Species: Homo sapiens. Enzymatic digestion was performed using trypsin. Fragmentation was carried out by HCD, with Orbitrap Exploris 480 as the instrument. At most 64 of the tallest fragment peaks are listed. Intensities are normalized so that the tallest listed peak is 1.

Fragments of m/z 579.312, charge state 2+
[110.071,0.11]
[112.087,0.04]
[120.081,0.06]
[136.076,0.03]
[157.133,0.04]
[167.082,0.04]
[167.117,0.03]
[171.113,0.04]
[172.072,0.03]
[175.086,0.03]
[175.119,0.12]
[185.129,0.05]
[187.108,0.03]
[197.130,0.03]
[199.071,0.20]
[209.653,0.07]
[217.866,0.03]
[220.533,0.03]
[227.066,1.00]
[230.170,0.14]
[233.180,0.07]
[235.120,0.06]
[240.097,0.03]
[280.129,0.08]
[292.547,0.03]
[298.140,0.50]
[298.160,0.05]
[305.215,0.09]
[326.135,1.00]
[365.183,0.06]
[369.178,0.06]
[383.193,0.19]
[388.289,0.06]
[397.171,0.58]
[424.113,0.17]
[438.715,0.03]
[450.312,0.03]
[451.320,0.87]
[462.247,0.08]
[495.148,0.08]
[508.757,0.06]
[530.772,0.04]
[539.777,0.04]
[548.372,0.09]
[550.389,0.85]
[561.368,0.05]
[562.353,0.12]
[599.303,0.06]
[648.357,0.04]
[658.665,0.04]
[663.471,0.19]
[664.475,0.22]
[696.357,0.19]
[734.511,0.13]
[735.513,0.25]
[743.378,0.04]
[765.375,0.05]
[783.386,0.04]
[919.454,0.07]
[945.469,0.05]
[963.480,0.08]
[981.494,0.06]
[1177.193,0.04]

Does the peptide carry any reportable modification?
Yes: acetylation on the N-terminus, phosphorylation on S1 and a TMTpro tag on K7.

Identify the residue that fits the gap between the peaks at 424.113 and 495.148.
Gap: 71.035 | Match: alanine (A) | Residue mass: 71.037

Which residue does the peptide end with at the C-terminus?
It is lysine (K).

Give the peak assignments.
* 451.320 = y1
* 550.389 = y2
* 663.471 = y3
* 734.511 = y4
* 424.113 = b3
* 495.148 = b4
* 227.066 = b2-H3PO4
* 326.135 = b3-H3PO4
* 397.171 = b4-H3PO4
* 157.133 = internal-AI-CO
* 171.113 = internal-VA
* 185.129 = internal-AI
* 305.215 = cleaved tag

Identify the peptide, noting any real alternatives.
[Acetyl]-S[Phospho]DVAIVK[TMTpro]
Estimated probability: 99%

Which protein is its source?
RAC-alpha serine/threonine-protein kinase (AKT1, P31749), residues 2 to 8.

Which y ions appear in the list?
y1, y2, y3 and y4.

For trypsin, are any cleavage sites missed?
No missed sites.

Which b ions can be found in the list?
b3 and b4.